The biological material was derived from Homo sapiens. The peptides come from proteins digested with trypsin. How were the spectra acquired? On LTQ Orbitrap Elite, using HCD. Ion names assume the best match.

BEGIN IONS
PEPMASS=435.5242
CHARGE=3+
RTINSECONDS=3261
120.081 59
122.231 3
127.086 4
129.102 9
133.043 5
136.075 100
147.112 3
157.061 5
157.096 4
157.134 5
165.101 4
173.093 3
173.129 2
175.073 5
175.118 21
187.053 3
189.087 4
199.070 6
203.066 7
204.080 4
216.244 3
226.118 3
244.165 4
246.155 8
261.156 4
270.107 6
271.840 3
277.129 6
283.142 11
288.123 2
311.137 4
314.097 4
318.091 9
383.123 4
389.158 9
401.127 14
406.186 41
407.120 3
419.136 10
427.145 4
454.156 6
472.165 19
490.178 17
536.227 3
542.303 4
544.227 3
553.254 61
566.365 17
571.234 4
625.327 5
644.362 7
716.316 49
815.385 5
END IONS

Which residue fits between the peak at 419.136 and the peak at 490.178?
It works out to 71.042, which fits alanine (A) (residue mass 71.037).

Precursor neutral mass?
The calculation (m/z − 1.00728) × 3 returns 1303.551 Da.

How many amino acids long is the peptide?
Residue count: 11.

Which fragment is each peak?
175.118 = y1; 246.155 = y2; 406.186 = y3; 553.254 = y4; 277.129 = y4(2+); 716.316 = y5; 815.385 = y6; 419.136 = b4; 490.178 = b5; 389.158 = y3-17; 536.227 = y4-17; 199.070 = b2-18; 314.097 = b3-18; 401.127 = b4-18; 472.165 = b5-18; 571.234 = b6-18; 189.087 = a2; 175.073 = internal DS-28; 203.066 = internal DS; 283.142 = internal YF-28; 311.137 = internal YF; 120.081 = immonium F; 133.043 = immonium C(cam); 136.075 = immonium Y

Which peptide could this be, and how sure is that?
1. SEDSAVYFC[+57.0215]AR | confident, 99%

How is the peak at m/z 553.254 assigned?
The identity of the m/z 553.254 peak is y4: the last 4 residues (FCAR), charge 1+.

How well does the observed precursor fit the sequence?
Expected m/z 435.5240; deviation +0.4 ppm.